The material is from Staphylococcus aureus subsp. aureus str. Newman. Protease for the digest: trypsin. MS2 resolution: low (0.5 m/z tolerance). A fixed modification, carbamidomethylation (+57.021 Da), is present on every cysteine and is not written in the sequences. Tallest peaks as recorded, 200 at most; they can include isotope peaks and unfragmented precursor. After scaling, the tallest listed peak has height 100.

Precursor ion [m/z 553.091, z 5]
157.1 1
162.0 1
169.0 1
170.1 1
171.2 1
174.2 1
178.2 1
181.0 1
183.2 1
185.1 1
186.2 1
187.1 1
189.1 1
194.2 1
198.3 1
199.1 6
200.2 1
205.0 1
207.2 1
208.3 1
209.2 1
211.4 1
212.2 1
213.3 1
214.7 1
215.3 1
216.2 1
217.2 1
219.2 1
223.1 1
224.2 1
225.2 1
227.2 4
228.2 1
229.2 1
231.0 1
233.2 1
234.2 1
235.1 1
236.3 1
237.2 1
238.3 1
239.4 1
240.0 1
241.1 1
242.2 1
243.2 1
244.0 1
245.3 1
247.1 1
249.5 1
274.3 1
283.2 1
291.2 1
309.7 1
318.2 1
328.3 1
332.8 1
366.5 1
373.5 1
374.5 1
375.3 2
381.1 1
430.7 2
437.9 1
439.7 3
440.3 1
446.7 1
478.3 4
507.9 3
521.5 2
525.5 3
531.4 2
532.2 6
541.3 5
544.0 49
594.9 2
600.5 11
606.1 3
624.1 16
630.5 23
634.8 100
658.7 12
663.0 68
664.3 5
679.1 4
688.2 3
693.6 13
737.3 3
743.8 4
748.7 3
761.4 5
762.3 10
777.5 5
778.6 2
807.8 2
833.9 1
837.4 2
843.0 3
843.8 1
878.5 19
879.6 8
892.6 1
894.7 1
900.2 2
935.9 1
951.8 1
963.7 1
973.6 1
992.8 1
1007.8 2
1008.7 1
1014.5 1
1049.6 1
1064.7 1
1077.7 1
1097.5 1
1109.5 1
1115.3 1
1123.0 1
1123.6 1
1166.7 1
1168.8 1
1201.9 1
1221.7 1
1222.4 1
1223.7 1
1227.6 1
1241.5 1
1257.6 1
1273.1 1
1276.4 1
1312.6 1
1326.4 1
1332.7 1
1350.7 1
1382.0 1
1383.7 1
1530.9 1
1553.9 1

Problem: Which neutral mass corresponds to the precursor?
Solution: Using (m/z − 1.00728) × 5, the mass is 2760.419 Da.

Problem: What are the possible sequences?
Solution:
1) LLDK[Label:13C(6)15N(2)]GEIDANYFQHTPYLNTEK[Label:13C(6)15N(2)]K[Label:13C(6)15N(2)] - almost certain

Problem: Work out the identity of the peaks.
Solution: 199.1 -> a2 | 227.2 -> b2 | 478.3 -> b4 | 521.5 -> y4 | 600.5 -> y14+++ | 624.1 -> y15+++ or y10++ | 664.3 -> b6 | 761.4 -> y12++ | 762.3 -> y19+++ | 777.5 -> b7 | 778.6 -> b7 13C | 843.0 -> y13++ | 900.2 -> y14++ | 1007.8 -> b17++

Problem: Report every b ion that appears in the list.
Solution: b2, b4, b6, b7 and b17.

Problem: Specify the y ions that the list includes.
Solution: y4, y12, y13, y14 and y19.